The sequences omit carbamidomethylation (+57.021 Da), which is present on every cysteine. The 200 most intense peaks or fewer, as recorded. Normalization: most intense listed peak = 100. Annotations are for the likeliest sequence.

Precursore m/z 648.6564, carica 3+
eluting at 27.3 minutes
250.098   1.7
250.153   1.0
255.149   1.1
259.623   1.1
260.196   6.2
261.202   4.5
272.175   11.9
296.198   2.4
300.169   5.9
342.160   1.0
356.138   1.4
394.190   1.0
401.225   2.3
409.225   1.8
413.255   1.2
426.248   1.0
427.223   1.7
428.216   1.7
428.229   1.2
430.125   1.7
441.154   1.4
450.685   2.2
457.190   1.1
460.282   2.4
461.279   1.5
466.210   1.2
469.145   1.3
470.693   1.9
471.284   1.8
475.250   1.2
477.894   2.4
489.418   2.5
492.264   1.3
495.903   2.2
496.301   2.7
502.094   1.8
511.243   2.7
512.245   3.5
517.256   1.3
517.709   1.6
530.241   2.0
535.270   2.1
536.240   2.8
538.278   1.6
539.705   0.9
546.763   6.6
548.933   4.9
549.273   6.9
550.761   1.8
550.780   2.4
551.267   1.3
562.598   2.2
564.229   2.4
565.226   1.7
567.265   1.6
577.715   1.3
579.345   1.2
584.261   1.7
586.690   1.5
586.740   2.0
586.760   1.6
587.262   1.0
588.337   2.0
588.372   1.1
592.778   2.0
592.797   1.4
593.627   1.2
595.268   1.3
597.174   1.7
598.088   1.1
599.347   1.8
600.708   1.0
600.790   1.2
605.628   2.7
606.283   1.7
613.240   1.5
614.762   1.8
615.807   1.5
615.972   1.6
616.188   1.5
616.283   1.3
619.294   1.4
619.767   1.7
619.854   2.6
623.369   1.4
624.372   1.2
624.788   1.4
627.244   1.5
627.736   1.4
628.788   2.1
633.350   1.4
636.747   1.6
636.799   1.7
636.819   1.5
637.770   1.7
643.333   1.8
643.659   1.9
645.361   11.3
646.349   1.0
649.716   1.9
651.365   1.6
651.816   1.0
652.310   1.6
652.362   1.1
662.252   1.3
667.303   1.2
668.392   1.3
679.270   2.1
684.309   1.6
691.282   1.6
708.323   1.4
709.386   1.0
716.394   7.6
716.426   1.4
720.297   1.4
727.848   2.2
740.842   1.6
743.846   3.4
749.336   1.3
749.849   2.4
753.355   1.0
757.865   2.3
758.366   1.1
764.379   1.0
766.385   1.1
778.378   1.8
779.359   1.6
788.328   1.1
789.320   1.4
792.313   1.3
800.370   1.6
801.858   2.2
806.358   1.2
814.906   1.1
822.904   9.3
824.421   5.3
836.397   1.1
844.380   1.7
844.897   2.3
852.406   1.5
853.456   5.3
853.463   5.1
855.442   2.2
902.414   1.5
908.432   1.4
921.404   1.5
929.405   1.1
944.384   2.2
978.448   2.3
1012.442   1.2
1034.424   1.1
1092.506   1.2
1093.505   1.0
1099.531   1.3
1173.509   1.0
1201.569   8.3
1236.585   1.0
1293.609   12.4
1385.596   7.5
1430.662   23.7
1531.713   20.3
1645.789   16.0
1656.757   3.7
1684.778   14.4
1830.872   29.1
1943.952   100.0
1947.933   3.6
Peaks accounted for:
y2 260.196
y4 460.282
y6 588.337
y7 645.361
y8 716.394
y9 853.456
y9++ 427.223
y11 1099.531
y12 1236.585
y13 1293.609
y14 1430.662
y15 1531.713
y15+++ 511.243
y16++ 822.904
y17 1830.872
b2 300.169
b3 413.255
b5 651.365
b15++ 778.378
b16 1684.778
b4-H2O 496.301
b5-H2O 633.350
a2 272.175
a5 623.369
parent 1943.952
GHMD internal 441.154
WITH internal 538.278
a5 13C 624.372
b5 13C 652.362
Match: IWITHGHMDHAGGAAELK
Probability correct: 0.99
Other possibilities: none close
Modified residues: none; Precursor mass error: +0.1 ppm; Explained intensity: 51%; Source protein: Zn-dependent hydrolase, glyoxalase II family (CCNA_01241, A0A0H3C7G9); Residues: 58-75; Protein's organism: Caulobacter vibrioides; Neutral mass: 1942.947 Da

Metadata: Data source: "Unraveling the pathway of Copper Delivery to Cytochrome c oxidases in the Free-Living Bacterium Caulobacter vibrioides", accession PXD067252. Sample organism: Caulobacter vibrioides NA1000. Sample conditions: strain: NA1000; material: whole cells. Protein digestion was performed with trypsin. Instrument: timsTOF Pro.